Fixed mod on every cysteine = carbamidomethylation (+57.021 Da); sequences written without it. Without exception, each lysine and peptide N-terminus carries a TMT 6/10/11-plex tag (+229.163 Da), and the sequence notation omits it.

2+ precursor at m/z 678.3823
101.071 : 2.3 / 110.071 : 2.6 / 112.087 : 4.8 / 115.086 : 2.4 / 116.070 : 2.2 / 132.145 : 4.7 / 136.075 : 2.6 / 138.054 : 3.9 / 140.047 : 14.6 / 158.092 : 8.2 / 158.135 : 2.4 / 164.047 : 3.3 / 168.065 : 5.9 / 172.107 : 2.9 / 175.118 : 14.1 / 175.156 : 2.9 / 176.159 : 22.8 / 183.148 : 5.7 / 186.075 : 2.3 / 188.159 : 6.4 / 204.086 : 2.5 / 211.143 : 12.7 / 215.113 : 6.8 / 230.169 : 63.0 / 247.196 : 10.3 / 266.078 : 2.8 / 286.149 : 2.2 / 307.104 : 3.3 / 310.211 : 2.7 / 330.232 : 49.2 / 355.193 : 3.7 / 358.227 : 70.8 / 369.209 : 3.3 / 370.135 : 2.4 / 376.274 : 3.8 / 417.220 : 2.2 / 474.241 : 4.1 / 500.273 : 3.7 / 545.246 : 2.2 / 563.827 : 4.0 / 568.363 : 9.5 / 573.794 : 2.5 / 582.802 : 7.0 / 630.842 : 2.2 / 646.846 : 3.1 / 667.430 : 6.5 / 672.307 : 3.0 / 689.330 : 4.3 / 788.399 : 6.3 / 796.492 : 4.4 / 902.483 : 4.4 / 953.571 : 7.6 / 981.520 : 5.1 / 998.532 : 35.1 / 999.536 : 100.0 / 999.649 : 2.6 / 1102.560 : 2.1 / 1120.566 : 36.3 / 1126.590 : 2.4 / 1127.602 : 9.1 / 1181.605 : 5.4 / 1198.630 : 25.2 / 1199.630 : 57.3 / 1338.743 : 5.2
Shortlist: {"QPLVQSGGGAGR": "99%"}
Mods: only the fixed ones | Chemical formula: C54[13C]4H99N18[15N]O18 | Calculated monoisotopic mass: 1354.7520 Da | Matched intensity: 41% | Bond coverage: 6 of 11 | Protein: LITAF domain-containing protein (NEMVEDRAFT_v1g248330, A7T0C6) | Residues: 131-142 | Species: Nematostella vectensis
Peak annotations:
101.071	Imm-Q
112.087	Imm-R-NH3
158.092	y1-NH3
175.118	y1
215.113	y2-NH3
230.169	tag ion
286.149	y3-NH3
310.211	internal PLV
330.232	a1
358.227	b1
417.220	y5
474.241	y6
568.363	b3
667.430	b4
672.307	y8-NH3
689.330	y8
788.399	y9
998.532	y11

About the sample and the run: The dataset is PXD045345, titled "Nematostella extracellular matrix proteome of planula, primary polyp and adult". The sample analysed here came from Nematostella vectensis. Recorded for this sample: material: decellularized mesoglea (extracellular matrix). The proteins were cleaved with trypsin. Analysis was carried out on Q Exactive.